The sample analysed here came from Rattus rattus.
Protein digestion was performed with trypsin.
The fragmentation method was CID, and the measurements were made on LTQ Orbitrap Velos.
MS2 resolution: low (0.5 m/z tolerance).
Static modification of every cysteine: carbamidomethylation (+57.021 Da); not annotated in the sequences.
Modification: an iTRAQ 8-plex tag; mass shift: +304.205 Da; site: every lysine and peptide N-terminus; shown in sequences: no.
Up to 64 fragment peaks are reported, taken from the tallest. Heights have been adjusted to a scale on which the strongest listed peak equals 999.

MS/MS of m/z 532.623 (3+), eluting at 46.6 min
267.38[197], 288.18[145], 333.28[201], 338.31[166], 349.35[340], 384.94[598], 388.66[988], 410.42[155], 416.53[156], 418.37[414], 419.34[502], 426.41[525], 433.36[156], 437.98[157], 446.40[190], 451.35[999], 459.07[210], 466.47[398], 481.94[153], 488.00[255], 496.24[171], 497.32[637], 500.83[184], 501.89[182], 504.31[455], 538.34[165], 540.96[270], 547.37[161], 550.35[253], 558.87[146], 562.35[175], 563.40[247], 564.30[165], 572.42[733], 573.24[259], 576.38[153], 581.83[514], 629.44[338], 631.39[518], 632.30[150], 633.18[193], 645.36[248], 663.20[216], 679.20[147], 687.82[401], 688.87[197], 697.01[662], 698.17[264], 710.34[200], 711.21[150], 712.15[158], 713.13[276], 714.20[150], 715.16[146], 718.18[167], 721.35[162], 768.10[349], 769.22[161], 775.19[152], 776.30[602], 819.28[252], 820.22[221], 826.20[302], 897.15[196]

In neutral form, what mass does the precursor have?
M = (m/z − 1.00728) × 3 = 1594.847 Da.

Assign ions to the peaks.
y2 +YR 338.31
y3 +L 451.35
y4 +V 550.35
y6 +PE 776.30
y6++ 388.66
y7++ +D 446.40
b1 +L 418.37
b2 +E 547.37
a3 576.38

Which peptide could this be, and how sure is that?
LEGTDPEVLYR
Posterior probability: 99%

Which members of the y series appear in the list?
y2, y3, y4, y6 and y7.